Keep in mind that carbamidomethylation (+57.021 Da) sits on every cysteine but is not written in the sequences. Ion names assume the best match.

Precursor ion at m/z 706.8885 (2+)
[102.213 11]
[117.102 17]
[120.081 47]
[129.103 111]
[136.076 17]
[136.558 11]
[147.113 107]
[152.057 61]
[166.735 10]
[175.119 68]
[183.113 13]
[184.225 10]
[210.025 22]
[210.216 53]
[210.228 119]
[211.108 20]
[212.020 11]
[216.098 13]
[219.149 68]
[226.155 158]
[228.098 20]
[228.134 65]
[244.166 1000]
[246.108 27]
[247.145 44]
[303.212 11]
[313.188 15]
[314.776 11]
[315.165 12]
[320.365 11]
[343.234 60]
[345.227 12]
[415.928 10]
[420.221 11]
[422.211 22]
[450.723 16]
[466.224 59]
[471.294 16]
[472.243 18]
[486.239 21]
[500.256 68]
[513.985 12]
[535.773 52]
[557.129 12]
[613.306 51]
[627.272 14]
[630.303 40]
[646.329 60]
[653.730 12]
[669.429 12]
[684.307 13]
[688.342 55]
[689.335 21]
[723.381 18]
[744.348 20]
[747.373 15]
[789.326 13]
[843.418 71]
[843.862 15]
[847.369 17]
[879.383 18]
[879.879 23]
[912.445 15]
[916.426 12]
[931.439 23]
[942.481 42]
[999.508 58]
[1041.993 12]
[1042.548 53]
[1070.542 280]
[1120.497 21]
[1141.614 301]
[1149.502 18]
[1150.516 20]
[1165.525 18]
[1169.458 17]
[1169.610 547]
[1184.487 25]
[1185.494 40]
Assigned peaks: 147.11 [y1 +K], 244.17 [y2 +P], 343.23 [y3 +V], 471.29 [y5 +GA], 669.43 [y7 +VV], 613.31 [b6], 744.35 [b7 +M], 843.42 [b8 +V], 422.21 [b8^2+], 942.48 [b9 +V], 999.51 [b10 +G], 500.26 [b10^2+], 1070.54 [b11 +A], 535.77 [b11^2+], 1169.61 [b12 +V], 129.10 [y1-H2O], 226.16 [y2-H2O], 1042.55 [a11], 1141.61 [a12], 228.13 [int. VGA]
Peptide: GGQRVDMVVGAVPK (confidence 0.99)
Molecular formula: C60H105N19O18S | Intensity explained: 68% | Bonds covered: 8 of 13 | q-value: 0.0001 | Protein match: Thioredoxin (trxA, P52231) | Protein positions: 83-96 | Species: Synechocystis sp. | Measured neutral mass: 1411.762 Da | Stretches of unproven order: G1-D6

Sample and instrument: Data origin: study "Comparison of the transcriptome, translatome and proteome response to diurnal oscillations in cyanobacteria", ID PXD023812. The sample material stems from Synechocystis sp. PCC 6803 substr. GT-I. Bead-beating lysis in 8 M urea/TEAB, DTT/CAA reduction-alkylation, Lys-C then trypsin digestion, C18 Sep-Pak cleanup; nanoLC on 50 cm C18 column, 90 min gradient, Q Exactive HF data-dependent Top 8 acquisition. Recorded for this sample: strain: PCC 6803 substrain GT-I; material: cells; medium: BG-11; setting: turbidostat photobioreactor, artificial day-night light regime, 7% CO2. Enzymatic digestion was performed using trypsin. Fragmentation: HCD; instrument: Q Exactive HF.